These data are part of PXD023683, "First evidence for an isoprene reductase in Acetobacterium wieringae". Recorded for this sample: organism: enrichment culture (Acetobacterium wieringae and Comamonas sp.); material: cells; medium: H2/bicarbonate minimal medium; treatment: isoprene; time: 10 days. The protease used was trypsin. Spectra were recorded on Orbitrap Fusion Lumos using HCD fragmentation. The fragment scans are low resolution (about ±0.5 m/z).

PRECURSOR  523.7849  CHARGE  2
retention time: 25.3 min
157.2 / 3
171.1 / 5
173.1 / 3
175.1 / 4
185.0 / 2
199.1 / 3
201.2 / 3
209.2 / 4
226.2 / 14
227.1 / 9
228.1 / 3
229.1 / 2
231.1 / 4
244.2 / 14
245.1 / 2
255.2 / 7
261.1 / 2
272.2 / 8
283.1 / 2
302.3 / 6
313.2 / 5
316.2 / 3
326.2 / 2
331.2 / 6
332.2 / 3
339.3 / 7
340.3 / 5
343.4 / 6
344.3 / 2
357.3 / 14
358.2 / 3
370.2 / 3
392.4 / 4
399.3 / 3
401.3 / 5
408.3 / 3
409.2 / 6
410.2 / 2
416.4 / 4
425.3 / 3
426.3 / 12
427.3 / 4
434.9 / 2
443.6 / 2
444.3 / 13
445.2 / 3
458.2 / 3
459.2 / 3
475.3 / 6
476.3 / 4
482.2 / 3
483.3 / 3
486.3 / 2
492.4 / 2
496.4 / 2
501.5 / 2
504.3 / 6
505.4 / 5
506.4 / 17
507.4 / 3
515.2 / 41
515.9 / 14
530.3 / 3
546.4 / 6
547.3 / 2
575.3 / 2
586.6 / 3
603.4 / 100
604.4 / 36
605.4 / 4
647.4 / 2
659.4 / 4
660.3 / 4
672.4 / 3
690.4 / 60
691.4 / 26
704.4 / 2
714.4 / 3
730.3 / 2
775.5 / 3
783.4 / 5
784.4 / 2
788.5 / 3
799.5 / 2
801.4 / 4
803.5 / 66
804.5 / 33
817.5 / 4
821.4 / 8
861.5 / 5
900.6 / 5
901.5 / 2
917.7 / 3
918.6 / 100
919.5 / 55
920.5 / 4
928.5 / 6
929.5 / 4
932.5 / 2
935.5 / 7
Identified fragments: 175.1 y1 +R, 272.2 y2 +P, 343.4 y3 +A, 506.4 y4 +Y, 603.4 y5 +P, 690.4 y6 +S, 803.5 y7 +L, 918.6 y8 +D, 244.2 b2 +KD, 357.3 b3 +L, 444.3 b4 +S, 704.4 b6 +PY, 775.5 b7 +A, 157.2 y1-H2O, 255.2 y2-NH3, 672.4 y6-H2O, 900.6 y8-H2O, 226.2 b2-H2O, 339.3 b3-H2O, 426.3 b4-H2O, 515.2 prec-H2O(2+), 358.2 b3 isotope, 445.2 b4 isotope, 507.4 y4 isotope, 604.4 y5 isotope, 691.4 y6 isotope, 804.5 y7 isotope, 919.5 y8 isotope
Likeliest peptide: KDLSPYAPR, almost certain
Chemical formula: C47H75N13O14
Precursor error: -0.4 ppm
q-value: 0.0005
Measured neutral mass: 1045.555 Da
Order not shown by the fragments: none